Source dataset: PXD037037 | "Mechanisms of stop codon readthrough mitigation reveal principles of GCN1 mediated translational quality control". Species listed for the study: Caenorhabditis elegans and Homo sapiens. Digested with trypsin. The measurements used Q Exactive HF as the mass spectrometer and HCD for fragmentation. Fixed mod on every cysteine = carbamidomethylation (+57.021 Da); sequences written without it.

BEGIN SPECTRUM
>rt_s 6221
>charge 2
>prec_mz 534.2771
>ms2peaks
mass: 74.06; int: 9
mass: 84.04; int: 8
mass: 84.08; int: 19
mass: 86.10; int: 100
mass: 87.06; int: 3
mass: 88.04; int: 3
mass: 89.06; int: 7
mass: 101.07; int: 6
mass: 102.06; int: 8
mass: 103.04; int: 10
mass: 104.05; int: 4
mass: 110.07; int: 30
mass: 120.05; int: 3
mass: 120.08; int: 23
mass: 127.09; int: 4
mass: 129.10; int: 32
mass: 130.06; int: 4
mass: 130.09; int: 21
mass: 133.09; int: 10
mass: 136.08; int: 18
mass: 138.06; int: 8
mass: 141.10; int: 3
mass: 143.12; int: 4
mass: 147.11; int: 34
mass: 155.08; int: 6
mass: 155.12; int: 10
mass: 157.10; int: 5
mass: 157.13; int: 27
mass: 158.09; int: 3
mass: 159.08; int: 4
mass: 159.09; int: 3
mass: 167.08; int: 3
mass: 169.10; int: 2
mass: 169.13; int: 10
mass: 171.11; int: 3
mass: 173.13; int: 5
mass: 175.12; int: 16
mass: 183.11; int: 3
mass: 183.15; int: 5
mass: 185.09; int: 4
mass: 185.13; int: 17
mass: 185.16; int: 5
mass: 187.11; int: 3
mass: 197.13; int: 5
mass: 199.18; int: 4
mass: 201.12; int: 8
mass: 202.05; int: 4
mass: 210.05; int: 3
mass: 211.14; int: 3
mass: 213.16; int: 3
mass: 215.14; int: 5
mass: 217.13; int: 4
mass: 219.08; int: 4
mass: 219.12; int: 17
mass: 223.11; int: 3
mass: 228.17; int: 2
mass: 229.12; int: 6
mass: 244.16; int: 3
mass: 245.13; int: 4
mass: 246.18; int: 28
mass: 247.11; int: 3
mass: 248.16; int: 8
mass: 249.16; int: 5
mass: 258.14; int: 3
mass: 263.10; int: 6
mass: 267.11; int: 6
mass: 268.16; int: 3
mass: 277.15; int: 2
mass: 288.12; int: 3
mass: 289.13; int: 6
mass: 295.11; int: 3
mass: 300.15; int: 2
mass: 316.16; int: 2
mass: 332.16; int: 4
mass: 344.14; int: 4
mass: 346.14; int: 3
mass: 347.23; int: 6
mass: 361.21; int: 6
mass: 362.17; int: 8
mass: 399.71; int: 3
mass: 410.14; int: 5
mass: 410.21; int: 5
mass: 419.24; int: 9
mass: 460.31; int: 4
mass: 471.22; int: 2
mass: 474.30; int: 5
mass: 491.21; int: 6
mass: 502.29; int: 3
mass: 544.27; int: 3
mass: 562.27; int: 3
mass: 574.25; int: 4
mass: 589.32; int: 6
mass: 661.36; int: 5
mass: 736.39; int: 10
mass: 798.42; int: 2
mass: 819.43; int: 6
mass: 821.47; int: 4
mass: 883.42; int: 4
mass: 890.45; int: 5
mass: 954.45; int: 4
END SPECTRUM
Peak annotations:
Imm-K-NH3: 84.08
Imm-L/I: 86.10
Imm-D: 88.04
Imm-M: 104.05
Imm-F: 120.08
y1-H2O: 129.10
y1-NH3: 130.09
y1: 147.11
a2: 157.13
b2: 185.13
y2-H2O: 228.17
y2: 246.18
b3-CH4SO: 268.16
b3: 332.16
internal-DID: 344.14
y3: 361.21
internal-M[+15.9949]FD: 410.14
y4: 474.30
internal-FDID: 491.21
y5: 589.32
y6: 736.39
y7-CH4SO: 819.43
y7: 883.42
y8: 954.45
Plausible peptides:
1. LAM[+15.9949]FDIDVK - very high
Modifications: oxidation on M3
Calculated mass: 1066.5369 Da
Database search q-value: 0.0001
Protein: Rac GTPase-activating protein 1 (cyk-4, Q9XUS9)
Protein's organism: Caenorhabditis elegans
Observed mass: 1066.540 Da
Residues whose order the peaks leave open: none